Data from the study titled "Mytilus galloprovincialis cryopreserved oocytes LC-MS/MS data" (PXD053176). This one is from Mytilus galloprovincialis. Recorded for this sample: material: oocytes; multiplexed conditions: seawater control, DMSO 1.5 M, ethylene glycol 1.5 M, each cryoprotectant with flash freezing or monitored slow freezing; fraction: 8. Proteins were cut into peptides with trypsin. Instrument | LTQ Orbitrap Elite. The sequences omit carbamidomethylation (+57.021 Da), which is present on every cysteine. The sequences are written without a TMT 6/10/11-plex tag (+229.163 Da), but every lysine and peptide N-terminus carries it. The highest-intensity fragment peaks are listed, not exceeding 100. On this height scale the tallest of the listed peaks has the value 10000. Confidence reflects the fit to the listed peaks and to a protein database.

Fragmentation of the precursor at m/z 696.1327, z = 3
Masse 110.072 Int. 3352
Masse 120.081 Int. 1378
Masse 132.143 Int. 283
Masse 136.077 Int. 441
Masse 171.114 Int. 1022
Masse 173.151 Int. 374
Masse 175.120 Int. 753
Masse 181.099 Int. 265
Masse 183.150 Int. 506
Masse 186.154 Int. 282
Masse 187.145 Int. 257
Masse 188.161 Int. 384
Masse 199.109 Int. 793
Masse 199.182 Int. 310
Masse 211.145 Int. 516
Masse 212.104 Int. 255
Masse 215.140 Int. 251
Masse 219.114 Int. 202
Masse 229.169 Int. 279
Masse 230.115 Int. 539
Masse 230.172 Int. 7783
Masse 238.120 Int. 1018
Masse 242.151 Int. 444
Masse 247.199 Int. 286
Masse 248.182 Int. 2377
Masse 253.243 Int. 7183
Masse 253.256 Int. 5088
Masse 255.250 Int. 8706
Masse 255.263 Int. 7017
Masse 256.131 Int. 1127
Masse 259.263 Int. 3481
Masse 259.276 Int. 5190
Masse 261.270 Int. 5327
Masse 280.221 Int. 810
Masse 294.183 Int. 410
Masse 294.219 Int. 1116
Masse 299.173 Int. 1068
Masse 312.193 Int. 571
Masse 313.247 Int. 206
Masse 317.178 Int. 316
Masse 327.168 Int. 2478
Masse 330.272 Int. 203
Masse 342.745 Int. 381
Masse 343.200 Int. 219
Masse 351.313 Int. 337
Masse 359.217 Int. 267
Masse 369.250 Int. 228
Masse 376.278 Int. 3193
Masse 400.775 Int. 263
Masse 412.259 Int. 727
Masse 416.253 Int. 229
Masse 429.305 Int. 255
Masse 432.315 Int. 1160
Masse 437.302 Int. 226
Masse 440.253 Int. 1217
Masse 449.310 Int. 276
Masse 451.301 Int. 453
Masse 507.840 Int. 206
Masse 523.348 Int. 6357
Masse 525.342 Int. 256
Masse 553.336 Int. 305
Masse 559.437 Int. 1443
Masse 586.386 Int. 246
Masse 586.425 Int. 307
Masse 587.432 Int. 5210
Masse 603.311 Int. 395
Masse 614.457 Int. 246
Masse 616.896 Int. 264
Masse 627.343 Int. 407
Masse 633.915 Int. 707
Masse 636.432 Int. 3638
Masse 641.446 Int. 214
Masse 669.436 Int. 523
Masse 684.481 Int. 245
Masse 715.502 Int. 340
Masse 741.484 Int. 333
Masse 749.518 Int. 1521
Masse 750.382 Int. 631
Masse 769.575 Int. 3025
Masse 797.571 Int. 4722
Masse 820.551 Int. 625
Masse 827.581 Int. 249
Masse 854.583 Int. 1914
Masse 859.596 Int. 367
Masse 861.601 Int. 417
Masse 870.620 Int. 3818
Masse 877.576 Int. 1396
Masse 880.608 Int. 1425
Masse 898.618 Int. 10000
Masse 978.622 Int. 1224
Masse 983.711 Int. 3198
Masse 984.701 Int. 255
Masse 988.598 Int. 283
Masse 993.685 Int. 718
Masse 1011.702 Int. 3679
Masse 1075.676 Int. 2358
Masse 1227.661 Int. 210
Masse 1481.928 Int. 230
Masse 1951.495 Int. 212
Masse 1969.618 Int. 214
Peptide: KPLTIPTGALIFK 99%
PTMs: only the fixed ones
Chemical formula: C92[13C]12H175N18[15N]3O22
Theoretical neutral mass: 2085.3534 Da
Precursor error: +10.9 ppm
Share of listed intensity explained: 53%
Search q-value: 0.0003
Species: Mytilus galloprovincialis
Measured neutral mass: 2085.376 Da
Order not shown by the fragments: none
Marked peaks: {"b4": 898.618, "intact tag": 230.172, "y2": 523.348, "b1": 587.432, "b3": 797.571, "a4": 870.620, "b5": 1011.702, "y3": 636.432, "a5": 983.711, "y1": 376.278, "a3": 769.575, "int(PTGA)": 327.168, "y8": 1075.676, "y4": 749.518, "a1": 559.437, "b4-H2O": 880.608, "y6": 877.576, "imm F": 120.081, "y7": 978.622, "int(PTGAL)": 440.253, "int(PTG)": 256.131, "b1^2": 294.219, "int(PTG-H2O)": 238.120, "b5-H2O": 993.685, "b8^2": 633.915, "y5": 820.551, "int(PLT)": 312.193, "int(TGA)": 230.115, "b9^2": 669.436, "int(GAL)": 242.151, "int(PLT-H2O)": 294.183, "b2^2": 342.745, "int(PTGALI)": 553.336, "int(TGA-H2O)": 212.104, "b2": 684.481, "y12-H2O": 1481.928, "int(TGAL)": 343.200}